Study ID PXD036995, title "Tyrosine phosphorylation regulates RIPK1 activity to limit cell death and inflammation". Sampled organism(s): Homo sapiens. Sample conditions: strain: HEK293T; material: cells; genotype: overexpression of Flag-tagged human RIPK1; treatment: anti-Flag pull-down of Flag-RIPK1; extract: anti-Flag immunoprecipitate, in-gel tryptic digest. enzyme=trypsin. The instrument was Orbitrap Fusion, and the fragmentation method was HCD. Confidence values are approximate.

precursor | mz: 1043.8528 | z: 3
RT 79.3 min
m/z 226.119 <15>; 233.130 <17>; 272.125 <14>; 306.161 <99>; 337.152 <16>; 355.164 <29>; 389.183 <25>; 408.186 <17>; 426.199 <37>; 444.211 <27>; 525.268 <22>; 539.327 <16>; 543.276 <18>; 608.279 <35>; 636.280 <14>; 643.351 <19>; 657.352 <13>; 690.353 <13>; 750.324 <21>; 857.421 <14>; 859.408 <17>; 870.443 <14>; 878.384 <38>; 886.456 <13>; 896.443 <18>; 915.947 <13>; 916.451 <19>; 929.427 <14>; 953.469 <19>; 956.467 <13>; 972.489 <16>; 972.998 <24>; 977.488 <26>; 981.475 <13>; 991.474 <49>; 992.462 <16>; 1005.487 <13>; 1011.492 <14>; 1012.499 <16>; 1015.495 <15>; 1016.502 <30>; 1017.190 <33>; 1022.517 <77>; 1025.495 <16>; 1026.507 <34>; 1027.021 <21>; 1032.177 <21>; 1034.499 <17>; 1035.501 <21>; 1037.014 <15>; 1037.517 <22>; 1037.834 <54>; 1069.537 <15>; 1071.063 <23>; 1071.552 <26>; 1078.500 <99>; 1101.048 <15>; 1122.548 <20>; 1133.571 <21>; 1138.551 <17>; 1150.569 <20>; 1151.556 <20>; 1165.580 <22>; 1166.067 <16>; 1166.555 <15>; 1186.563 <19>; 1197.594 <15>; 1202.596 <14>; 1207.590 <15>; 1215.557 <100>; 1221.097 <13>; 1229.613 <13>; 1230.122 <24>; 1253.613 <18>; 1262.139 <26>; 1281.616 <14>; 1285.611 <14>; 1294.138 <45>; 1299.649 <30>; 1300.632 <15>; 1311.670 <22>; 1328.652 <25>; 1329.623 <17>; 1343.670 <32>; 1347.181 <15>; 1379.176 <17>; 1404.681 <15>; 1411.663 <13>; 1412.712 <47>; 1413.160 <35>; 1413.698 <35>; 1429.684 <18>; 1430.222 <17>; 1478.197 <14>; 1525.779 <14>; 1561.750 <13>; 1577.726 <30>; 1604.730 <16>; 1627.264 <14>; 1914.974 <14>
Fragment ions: 1215.557 (y10), 306.161 (y2), 1078.500 (y9), 1022.517 (precursor-CH4SO+++), 1037.834 (precursor-H2O+++), 991.474 (y8), 1294.138 (y21++), 878.384 (y7), 426.199 (b5-H2O), 608.279 (y10++), 1343.670 (y22++), 1299.649 (b12), 355.164 (b4-H2O), 444.211 (b5), 1262.139 (y21-CH4SO++), 1328.652 (y11), 972.998 (y16++ iso1), 1230.122 (y20++ iso1), 1037.517 (y17++ iso1), 1311.670 (y22-CH4SO++), 525.268 (b6-H2O), 1165.580 (y19++), 750.324 (y6), 1186.563 (b11), 916.451 (y15++ iso1), 543.276 (b6), 859.408 (y14++), 1379.176 (y23++), 972.489 (y16++), 1604.730 (y13), 1101.048 (y18++), 1347.181 (y23-CH4SO++), 1037.014 (y17++), 1285.611 (y21-NH3++), 1914.974 (b17), 929.427 (b9), 636.280 (y5), 1478.197 (b26++), 272.125 (b3), 915.947 (y15++), 1229.613 (y20++), 1221.097 (y20-NH3++)
Best hit: EAATAVEQEKEILLEM[Oxidation]IHSIQNSQDMR (confident, 99%)
Modified residues: oxidation on M16 | Elemental formula: C130H217N37O48S2 | Calculated mass: 3128.5118 Da | Error: +7.9 ppm | Share of listed intensity explained: 53% | Backbone bonds with an ion: 21 of 26 | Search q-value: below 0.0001 | Observed mass: 3128.537 Da